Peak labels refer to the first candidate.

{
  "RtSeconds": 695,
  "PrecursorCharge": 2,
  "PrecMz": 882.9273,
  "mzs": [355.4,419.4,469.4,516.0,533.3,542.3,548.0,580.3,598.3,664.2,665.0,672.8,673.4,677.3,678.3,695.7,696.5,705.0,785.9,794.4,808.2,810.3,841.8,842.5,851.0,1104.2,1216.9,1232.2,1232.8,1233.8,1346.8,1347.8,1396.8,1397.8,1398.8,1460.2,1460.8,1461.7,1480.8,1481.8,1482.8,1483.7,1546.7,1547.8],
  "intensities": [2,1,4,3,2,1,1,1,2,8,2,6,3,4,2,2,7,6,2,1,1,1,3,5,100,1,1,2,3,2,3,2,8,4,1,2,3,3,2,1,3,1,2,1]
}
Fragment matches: 419.4 is y3; 705.0 is y9^2; 1232.8 is b8; 1346.8 is b9; 1233.8 is b8+i; 1347.8 is b9+i
First choice: (ac)-AQDQGEK(itraq8)ENPM(ox)R
Match confidence: fairly high
Also possible: none
PTMs: acetylation on the N-terminus, an iTRAQ 8-plex tag on K7 and oxidation on M11 | Error: -0.8 ppm | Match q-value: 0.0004 | Protein: Large ribosomal subunit protein uL5 (Rpl11, P62914) | Stretches of unproven order: A1-D3, Q4-E8, P10-R12

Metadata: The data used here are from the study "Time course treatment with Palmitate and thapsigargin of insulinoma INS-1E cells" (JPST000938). Source species: Rattus rattus. Sample details: material: INS-1E insulinoma cells; strain: INS-1E. Cleavage enzyme: trypsin. MS/MS on LTQ Orbitrap Velos, fragmentation by CID. MS2 resolution: low (0.5 m/z tolerance).